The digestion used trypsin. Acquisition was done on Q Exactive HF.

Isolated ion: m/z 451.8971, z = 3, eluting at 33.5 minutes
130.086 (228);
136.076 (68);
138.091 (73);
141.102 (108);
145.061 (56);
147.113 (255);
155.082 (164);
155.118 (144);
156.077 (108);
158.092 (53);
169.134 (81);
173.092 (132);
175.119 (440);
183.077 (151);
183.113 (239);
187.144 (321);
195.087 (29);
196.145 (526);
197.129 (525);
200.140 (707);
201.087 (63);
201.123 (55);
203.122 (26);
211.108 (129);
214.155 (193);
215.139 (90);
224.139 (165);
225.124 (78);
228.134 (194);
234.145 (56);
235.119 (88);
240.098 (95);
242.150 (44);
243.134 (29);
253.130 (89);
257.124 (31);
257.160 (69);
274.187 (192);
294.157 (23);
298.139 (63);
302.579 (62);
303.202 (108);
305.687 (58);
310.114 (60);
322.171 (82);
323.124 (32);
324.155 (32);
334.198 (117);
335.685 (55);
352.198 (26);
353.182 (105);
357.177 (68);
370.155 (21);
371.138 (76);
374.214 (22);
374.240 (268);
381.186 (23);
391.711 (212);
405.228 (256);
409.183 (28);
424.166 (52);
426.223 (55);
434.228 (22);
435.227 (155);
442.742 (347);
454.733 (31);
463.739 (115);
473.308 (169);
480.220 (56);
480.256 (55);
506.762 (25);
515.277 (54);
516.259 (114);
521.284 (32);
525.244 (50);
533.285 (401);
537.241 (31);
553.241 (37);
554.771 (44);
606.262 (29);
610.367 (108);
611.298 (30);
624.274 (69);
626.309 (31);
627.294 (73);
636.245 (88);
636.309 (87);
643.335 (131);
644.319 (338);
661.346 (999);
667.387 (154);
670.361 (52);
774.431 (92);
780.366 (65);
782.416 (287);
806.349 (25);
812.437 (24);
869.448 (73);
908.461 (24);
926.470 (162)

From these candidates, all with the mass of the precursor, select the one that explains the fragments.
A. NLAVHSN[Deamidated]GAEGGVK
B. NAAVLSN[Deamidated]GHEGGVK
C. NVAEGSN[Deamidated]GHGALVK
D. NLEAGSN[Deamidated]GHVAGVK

Which one? D, NLEAGSN[Deamidated]GHVAGVK.

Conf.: 0.99
What each peak is:
147.113	y1 +K
303.202	y3 +GV
374.240	y4 +A
473.308	y5 +V
610.367	y6 +H
305.687	y6++
667.387	y7 +G
334.198	y7++
782.416	y8 +N[Deamidated]
391.711	y8++
869.448	y9 +S
435.227	y9++
926.470	y10 +G
463.739	y10++
228.134	b2 +NL
357.177	b3 +E
130.086	y1-NH3
426.223	y9-H2O++
908.461	y10-H2O
454.733	y10-H2O++
554.771	y12-H2O++
211.108	b2-NH3
200.140	a2
294.157	internal-GHV
310.114	internal-N[Deamidated]GH
409.183	internal-N[Deamidated]GHV